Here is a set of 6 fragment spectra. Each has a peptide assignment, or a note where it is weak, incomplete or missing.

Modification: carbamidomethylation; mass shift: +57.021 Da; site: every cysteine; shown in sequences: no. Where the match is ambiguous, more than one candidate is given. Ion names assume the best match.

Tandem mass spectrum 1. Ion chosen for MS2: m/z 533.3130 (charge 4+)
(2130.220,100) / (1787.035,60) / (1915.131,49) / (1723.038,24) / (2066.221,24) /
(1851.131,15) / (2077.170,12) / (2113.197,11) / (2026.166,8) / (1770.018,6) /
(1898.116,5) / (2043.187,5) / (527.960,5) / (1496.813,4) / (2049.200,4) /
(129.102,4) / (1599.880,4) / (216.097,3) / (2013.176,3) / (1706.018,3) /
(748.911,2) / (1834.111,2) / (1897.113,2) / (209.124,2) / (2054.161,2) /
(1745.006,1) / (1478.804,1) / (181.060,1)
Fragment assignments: 1787.035: y15 | 1915.131: y16 +K | 2043.187: y17 +Q | 216.097: b2 +SQ | 1723.038: y15-CH4SO | 1770.018: y15-NH3 | 1851.131: y16-CH4SO | 1897.113: y16-H2O | 1898.116: y16-NH3 | 2026.166: y17-NH3 | 2130.220: prec
Proposed peptides:
  SQKPVM[Oxidation]VKRKRTRPTKSS	60%

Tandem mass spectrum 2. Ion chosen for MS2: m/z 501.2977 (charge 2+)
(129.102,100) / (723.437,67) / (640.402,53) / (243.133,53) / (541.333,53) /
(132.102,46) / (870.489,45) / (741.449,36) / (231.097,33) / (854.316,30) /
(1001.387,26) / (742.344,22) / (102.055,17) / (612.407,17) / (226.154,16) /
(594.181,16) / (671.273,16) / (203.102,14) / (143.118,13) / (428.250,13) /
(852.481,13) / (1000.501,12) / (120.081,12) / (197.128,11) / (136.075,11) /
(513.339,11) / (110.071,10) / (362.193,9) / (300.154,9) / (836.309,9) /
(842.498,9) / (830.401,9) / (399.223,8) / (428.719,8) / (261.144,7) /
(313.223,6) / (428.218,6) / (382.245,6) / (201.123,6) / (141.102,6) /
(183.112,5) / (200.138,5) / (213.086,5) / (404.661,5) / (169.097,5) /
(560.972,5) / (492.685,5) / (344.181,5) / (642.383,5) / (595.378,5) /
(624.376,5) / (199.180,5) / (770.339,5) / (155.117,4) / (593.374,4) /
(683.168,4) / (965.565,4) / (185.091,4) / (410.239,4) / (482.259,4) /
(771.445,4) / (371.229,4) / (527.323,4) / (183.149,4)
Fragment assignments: 132.102: y1 +L | 261.144: y2 +E | 362.193: y3 +T | 313.223: b3 +KLA | 428.250: b4 +D | 541.333: b5 +I | 640.402: b6 +V | 741.449: b7 +T | 371.229: b7²⁺ | 870.489: b8 +E | 243.133: y2-H2O | 344.181: y3-H2O | 410.239: b4-H2O | 723.437: b7-H2O | 852.481: b8-H2O | 513.339: a5 | 612.407: a6 | 842.498: a8 | 183.112: int. VT-H2O | 201.123: int. VT | 203.102: int. TE-CO | 213.086: int. TE-H2O | 231.097: int. TE | 300.154: int. LAD | 399.223: int. ADIV | 102.055: imm E
Proposed peptides:
  KLADIVTEL	98%
Modified residues: none

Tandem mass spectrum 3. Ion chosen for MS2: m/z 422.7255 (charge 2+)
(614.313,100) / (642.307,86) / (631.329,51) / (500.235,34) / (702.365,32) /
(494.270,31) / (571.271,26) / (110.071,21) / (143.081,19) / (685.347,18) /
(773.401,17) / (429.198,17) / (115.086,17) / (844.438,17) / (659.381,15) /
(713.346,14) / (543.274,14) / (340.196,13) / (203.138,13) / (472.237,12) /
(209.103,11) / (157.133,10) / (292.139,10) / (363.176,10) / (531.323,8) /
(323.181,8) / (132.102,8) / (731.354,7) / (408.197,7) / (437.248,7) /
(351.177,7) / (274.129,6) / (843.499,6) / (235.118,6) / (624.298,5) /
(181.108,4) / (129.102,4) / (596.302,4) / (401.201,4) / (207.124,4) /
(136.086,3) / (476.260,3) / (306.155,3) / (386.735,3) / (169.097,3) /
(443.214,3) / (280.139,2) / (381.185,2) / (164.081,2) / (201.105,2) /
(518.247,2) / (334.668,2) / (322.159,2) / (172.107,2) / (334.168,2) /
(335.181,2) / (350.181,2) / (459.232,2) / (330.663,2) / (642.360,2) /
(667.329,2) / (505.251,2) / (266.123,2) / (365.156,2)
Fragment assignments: 132.102: y1 +L | 203.138: y2 +A | 340.196: y3 +H | 437.248: y4 +P | 494.270: y5 +G | 631.329: y6 +H | 702.365: y7 +A | 773.401: y8 +A | 143.081: b2 +AA | 351.177: b4 +AH | 408.197: b5 +G | 505.251: b6 +P | 642.307: b7 +H | 713.346: b8 +A | 624.298: b7-H2O | 115.086: a2 | 323.181: a4 | 614.313: a7 | 685.347: a8 | 844.438: prec | 181.108: int. AH-CO | 207.124: int. PH-CO | 209.103: int. AH | 235.118: int. PH | 266.123: int. AHG | 280.139: int. AAH | 292.139: int. HGP | 306.155: int. PHA | 363.176: int. AHGP | 429.198: int. HGPH | 110.071: imm H
Proposed peptides:
  AAAHGPHAL	99%
Modified residues: none

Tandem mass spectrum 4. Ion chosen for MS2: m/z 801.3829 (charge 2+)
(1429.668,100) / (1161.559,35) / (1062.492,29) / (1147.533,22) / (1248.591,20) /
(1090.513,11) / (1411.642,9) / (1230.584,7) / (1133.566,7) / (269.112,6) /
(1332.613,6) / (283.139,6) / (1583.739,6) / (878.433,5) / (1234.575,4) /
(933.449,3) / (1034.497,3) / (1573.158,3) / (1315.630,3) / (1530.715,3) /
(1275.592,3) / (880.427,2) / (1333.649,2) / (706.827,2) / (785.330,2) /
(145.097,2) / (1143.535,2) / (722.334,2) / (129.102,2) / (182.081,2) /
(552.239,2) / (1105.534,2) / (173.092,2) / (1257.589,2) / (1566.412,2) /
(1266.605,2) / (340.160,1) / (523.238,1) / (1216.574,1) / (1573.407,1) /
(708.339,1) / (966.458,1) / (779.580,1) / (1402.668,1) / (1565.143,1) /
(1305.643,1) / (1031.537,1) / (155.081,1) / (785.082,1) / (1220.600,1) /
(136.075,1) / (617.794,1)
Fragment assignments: 182.081: y1 +Y | 269.112: y2 +S | 722.334: y6 | 878.433: y7 +R | 1090.513: y9 +PD | 1147.533: y10 +G | 1275.592: y11 +Q | 1332.613: y12 +G | 1429.668: y13 +P | 1530.715: y14 +T | 173.092: b2 +AT | 880.427: b9 | 1105.534: b11 +PQ | 1234.575: b12 +E | 617.794: b12²⁺ | 1333.649: b13 +V | 1257.589: y11-H2O | 1411.642: y13-H2O | 706.827: y13-NH3²⁺ | 155.081: b2-H2O | 1216.574: b12-H2O | 1315.630: b13-H2O | 1402.668: b14-H2O | 145.097: a2 | 1305.643: a13 | 283.139: int. PGQ | 340.160: int. PGQG | 552.239: int. PGQGPD | 136.075: imm Y
Proposed peptides:
  ATPGQGPDRPQEVSY	99%
Modified residues: none

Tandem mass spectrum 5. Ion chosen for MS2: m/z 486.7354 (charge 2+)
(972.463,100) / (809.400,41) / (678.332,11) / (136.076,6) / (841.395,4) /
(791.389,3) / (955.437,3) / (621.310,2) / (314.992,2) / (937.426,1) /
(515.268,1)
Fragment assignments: 791.389: b8 | 621.310: y5-NH3 | 678.332: y6-NH3 | 841.395: y7-NH3 | 972.463: prec | 136.076: imm Y
Proposed peptides:
  GGYGGRSRY	60%

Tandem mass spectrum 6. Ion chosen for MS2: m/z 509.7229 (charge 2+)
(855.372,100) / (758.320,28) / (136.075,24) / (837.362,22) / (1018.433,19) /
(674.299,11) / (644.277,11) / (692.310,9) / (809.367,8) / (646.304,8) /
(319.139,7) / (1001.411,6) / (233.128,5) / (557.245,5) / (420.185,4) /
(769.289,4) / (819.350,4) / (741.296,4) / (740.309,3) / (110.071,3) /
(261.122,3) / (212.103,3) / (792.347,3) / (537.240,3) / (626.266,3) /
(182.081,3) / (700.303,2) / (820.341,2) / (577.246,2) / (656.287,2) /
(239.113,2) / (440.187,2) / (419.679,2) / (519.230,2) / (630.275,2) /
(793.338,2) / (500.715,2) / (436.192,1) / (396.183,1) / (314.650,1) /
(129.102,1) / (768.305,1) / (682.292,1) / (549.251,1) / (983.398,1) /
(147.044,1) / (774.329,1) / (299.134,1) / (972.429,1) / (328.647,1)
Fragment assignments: 182.081: y1 +Y | 319.139: y2 +H | 420.185: y3 +T | 557.245: y4 +H | 644.277: y5 +S | 758.320: y6 +N | 855.372: y7 +P | 261.122: b2 +YP | 700.303: b6 | 837.362: b7 +H | 626.266: y5-H2O | 740.309: y6-H2O | 741.296: y6-NH3 | 419.679: y7-NH3²⁺ | 682.292: b6-H2O | 819.350: b7-H2O | 820.341: b7-NH3 | 233.128: a2 | 809.367: a7 | 500.715: prec-H2O²⁺ | 1018.433: prec | 212.103: int. PN | 239.113: int. HT | 299.134: int. PNS | 436.192: int. PNSH | 440.187: int. NSHT | 537.240: int. PNSHT | 674.299: int. PNSHTH | 110.071: imm H | 136.075: imm Y
Proposed peptides:
  YPNSHTHY	99%
Modified residues: none

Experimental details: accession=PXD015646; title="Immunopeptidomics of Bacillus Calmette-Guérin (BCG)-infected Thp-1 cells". The experiment did not involve protease digestion of the sample. Acquisition was done on Orbitrap Fusion Lumos.